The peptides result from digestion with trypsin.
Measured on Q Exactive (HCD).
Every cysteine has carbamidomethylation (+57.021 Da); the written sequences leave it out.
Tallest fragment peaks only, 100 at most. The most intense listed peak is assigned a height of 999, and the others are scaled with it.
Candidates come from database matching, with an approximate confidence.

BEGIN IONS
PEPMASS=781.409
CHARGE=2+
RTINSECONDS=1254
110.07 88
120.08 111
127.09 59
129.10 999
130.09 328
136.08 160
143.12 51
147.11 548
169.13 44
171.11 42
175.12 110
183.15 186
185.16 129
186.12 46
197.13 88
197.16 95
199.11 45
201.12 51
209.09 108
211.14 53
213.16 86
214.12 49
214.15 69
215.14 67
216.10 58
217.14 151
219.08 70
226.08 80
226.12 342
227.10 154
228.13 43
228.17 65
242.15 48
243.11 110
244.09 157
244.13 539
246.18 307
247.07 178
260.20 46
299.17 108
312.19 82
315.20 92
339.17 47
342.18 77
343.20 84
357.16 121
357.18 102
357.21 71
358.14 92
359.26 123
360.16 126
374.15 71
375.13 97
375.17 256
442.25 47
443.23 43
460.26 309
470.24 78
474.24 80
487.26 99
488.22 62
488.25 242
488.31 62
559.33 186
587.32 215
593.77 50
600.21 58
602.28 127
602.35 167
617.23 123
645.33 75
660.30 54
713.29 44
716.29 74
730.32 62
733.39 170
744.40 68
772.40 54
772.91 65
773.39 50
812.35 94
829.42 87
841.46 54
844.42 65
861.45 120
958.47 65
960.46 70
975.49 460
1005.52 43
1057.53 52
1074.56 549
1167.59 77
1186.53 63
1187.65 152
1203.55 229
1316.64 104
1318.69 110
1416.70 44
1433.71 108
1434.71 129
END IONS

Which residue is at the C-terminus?
K, that is, lysine.

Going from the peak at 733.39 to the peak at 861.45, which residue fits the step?
The observed gap, 128.06, agrees with the residue mass of glutamine (Q), 128.06.

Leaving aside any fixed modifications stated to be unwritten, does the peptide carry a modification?
No, nothing to report.

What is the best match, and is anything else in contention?
KDMIVNQMNELVK 99%

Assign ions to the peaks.
y1-18 129.10
y1-17 130.09
y1 147.11
IV-28 internal 185.16
VN-28 internal 186.12
IV internal 213.16
VN internal 214.12
NE-28 internal 216.10
DM-28 internal 219.08
NE-18 internal 226.08
b2-18 226.12
b2-17 227.10
y2-18 228.17
NQ internal 243.11
NE internal 244.09
b2 244.13
y2 246.18
DM internal 247.07
NEL-18 internal 339.17
b6-18^2 342.18
b3-18 357.16
NEL internal 357.18
b3-17 358.14
y3 359.26
DMI internal 360.16
NQM internal 374.15
MNE internal 375.13
b3 375.17
a4 460.26
b4-18 470.24
MNEL internal 488.22
b4 488.25
y4 488.31
a5 559.33
b5 587.32
b10-17^2 593.77
b10^2 602.28
y5 602.35
y6 733.39
prec-18^2 772.40
prec-18^2 iso1 772.91
b7 829.42
y7-17 844.42
y7 861.45
y8-17 958.47
b8 960.46
y8 975.49
y9-17 1057.53
y9 1074.56
b10-17 1186.53
y10 1187.65
b10 1203.55
b11 1316.64
y11 1318.69
y12 1433.71
y12 iso1 1434.71

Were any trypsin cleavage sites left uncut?
1, on the C-terminal side of K1.

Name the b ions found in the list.
b2, b3, b4, b5, b7, b8, b10 and b11.